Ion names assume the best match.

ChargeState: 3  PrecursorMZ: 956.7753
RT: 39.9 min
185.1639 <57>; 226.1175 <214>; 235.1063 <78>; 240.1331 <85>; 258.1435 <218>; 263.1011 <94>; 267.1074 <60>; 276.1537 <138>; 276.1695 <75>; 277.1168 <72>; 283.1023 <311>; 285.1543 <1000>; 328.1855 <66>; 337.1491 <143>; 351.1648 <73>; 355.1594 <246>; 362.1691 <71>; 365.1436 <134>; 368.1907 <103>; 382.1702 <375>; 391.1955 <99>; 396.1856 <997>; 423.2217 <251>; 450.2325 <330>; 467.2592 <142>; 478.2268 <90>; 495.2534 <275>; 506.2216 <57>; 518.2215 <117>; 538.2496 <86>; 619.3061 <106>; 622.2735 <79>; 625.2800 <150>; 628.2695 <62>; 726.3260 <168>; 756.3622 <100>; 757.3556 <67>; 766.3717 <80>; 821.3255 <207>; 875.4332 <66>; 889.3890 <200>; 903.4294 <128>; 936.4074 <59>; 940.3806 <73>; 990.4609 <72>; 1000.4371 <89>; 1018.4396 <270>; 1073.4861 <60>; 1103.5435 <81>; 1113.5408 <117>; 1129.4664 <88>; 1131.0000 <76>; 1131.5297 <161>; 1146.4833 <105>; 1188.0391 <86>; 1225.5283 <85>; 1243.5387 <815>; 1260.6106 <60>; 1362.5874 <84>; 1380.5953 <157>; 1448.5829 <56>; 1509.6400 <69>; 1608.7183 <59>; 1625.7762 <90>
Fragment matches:
285.1543	internal-GQV
396.1856	b4
1243.5387	y10
382.1702	internal-D(-18.01)GQV
283.1023	internal-D(-18.01)GQ
495.2534	b5
1018.4396	y8
423.2217	y3
355.1594	internal-PQE
258.1435	y2-H2O
226.1175	internal-PQ
889.3890	y7
726.3260	y6
1380.5953	y11
625.2800	y5
337.1491	internal-PQE-H2O
467.2592	a5
276.1537	y2
518.2215	internal-PQEY
1113.5408	b10
1146.4833	y9
368.1907	a4
391.1955	internal-DFK
263.1011	internal-DF
478.2268	b5-NH3
1625.7762	b14
1129.4664	y9-NH3
538.2496	y4
1225.5283	y10-H2O
240.1331	a3
1362.5874	y11-H2O
622.2735	y10^2+
235.1063	internal-DF-CO
1131.0000	y18^2+
276.1695	internal-FK
277.1168	internal-FE
362.1691	internal-DFV
1509.6400	y12
328.1855	internal-VLD
1073.4861	y17^2+
267.1074	internal-EH
1260.6106	b11
1608.7183	y13
506.2216	internal-DFKD
Proposed peptide: LD(-18.01)GQVLDFKDFVEHPQEYTSDFEK [good]
Monoisotopic mass: 2867.3290 Da
Error: -8.7 ppm
Matched intensity: 80%
Backbone bonds with an ion: 17 of 23
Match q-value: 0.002
Protein match: Saccharopine dehydrogenase [NAD(+), L-lysine-forming] (Fjoh_4787, A5FAH7)
Location: 231-254
Order not fixed by the main ion series: L1-Q4, F8-D10, E23-K24

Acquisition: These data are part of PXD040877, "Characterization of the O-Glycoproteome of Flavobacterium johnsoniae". Sample species: Flavobacterium johnsoniae UW101. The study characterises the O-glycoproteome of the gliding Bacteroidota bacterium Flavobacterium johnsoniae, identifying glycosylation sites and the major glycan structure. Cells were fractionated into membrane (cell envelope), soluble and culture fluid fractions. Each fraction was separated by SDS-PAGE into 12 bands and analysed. Sample details: strain: UW101; material: soluble fraction; extract: SDS-PAGE gel bands, trypsin digest. Protease used: trypsin. The instrument was Orbitrap Fusion Lumos.